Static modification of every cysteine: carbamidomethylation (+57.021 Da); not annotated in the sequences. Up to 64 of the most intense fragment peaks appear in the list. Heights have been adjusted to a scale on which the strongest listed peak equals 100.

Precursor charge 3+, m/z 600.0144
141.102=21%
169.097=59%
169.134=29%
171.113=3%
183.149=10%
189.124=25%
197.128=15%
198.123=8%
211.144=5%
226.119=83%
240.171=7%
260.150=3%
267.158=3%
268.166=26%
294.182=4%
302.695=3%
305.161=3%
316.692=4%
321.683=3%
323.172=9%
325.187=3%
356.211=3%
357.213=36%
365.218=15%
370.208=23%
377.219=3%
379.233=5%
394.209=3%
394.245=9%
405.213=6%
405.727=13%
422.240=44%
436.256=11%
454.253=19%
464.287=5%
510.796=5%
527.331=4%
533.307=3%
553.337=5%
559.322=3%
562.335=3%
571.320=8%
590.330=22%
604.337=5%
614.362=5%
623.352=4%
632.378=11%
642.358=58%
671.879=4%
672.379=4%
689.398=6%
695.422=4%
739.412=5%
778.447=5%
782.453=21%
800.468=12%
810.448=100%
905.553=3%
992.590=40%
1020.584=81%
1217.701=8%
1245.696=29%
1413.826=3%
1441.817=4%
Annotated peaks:
- 189.124: y2
- 357.213: y4
- 553.337: y6
- 778.447: y8
- 571.320: b5
- 642.358: b6
- 321.683: b6++
- 739.412: b7
- 370.208: b7++
- 810.448: b8
- 405.727: b8++
- 454.253: b9++
- 1020.584: b10
- 510.796: b10++
- 559.322: b11++
- 1245.696: b12
- 623.352: b12++
- 671.879: b13++
- 1441.817: b14
- 171.113: y2-H2O
- 614.362: a6
- 782.453: a8
- 992.590: a10
- 1217.701: a12
- 1413.826: a14
- 141.102: internal AP-CO
- 169.097: internal AP
- 169.134: internal PV-CO
- 183.149: internal PL-CO
- 197.128: internal PV
- 198.123: internal PQ-CO
- 211.144: internal PL
- 226.119: internal PQ
- 268.166: internal VPA
- 294.182: internal PVP
- 323.172: internal PQP
- 325.187: internal QPV
- 365.218: internal PVPA
- 379.233: internal PAPL
- 422.240: internal PQPV
- 436.256: internal PLPQ
- 464.287: internal PVPAV
- 533.307: internal PLPQP
- 590.330: internal PQPVPA
- 632.378: internal PLPQPV
- 672.379: b13++ iso1
Proposed peptide: DVRSLAPAPLPQPVPAVA
Probability: 0.99
Mods: none; Theoretical neutral mass: 1797.0149 Da; Share of listed intensity explained: 91%; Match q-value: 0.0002; Neutral mass: 1797.021 Da

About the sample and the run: The sample is from Trichoplusia ni. Sample conditions: strain: High Five cells; material: purified recombinant human UBR4/KCMF1/CALM1 complex with copurified insect proteins; extract: HisTrap affinity and size-exclusion purification. For digestion, Asp-N was used. Acquired on Orbitrap Exploris 480 with HCD.